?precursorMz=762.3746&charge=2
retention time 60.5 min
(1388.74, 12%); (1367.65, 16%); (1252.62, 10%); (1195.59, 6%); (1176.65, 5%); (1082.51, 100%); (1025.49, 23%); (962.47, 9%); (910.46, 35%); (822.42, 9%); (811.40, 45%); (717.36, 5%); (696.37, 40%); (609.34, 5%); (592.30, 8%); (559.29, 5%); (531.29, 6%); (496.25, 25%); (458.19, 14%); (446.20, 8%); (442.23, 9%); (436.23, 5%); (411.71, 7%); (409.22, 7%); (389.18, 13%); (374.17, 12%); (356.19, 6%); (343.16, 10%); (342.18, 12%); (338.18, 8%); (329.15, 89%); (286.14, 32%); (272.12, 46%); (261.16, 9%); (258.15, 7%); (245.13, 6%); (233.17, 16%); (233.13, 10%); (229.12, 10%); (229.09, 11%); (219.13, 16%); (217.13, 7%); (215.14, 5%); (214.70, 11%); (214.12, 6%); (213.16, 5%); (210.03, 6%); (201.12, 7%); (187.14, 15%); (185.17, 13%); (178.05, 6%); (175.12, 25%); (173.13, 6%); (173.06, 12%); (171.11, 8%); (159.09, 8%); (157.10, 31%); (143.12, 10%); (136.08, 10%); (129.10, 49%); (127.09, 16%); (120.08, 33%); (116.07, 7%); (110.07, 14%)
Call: [Carbamyl]-IDGLGDVDSISAYR 0.85; or something else 0.15
Calculated mass: 1522.7264 Da; Precursor mass error: +5.4 ppm; Intensity explained: 64%; Bond coverage: 13 of 13; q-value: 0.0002; Protein: PEP-CTERM protein-sorting domain-containing protein (NITINOP_3193, A0A0S4KVL6); Residues: 125-138; Precursor neutral mass: 1522.735 Da
Fragment ions: 1082.51 -> y_10, 329.15 -> b_3, 129.10 -> a_1, 272.12 -> b_2, 811.40 -> y_7, 696.37 -> y_6, 910.46 -> y_8, 286.14 -> internal DGL, 157.10 -> b_1, 175.12 -> y_1, 496.25 -> y_4, 1025.49 -> y_9, 1367.65 -> y_13, 173.06 -> internal DG, 1252.62 -> y_12, 136.08 -> immonium Y, 343.16 -> internal DGLG, 143.12 -> internal GL-CO, 442.23 -> b_4, 171.11 -> internal GL, 338.18 -> y_2, 201.12 -> internal SI, 409.22 -> y_3, 173.13 -> internal SI-CO, 1195.59 -> y_11, 609.34 -> y_5

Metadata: Sample species: Candidatus Nitrospira inopinata. Digested with trypsin. Fragment spectra were generated by HCD and measured on Q Exactive HF.